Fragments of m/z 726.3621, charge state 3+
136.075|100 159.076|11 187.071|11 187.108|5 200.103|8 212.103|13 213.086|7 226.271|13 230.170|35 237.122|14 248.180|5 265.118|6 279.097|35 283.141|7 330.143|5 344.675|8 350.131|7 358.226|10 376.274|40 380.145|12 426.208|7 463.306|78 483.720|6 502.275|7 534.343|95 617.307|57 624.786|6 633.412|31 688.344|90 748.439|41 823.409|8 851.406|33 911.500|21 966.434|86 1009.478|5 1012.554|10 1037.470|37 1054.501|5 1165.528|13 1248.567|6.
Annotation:
376.27,y1+
463.31,y2+
534.34,y3+
633.41,y4+
748.44,y5+
911.50,y6+
1012.55,y7+
358.23,b1+
502.28,b3+
617.31,b4+
688.34,b5+
851.41,b6+
966.43,b7+
1037.47,b8+
1165.53,b9+
1248.57,b10-H2O+
823.41,a6+
1009.48,a8+
159.08,internal-AS
187.07,internal-DA
200.10,internal-AQ
237.12,internal-TY-CO
265.12,internal-TY
279.10,internal-YD
350.13,internal-DAY
380.15,internal-TYD
136.08,imm. Y
230.17,cleaved tag
Proposed peptide: (+229.16)-QGSDAYDAQTYDVASK(+229.16)
Certainty: 0.99
Modifications: a TMT 6/10/11-plex tag on the N-terminus and a TMT 6/10/11-plex tag on K16 | Calculated monoisotopic mass: 2176.0690 Da | Precursor mass error: -2.1 ppm | Explained intensity: 91% | Bonds covered: 14 of 15 | Taxon: Homo sapiens | Neutral mass: 2176.064 Da | Order not fixed by the main ion series: G2-S3

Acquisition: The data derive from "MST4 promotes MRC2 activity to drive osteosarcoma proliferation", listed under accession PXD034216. Source organism: Homo sapiens. Conditions of this sample: strain: SaOS-2; material: osteosarcoma cells; tmt mix: MST4 overexpression and empty vector control, three replicates each. Protease for the digest: trypsin. Spectra were acquired by HCD fragmentation; the instrument was Orbitrap Fusion.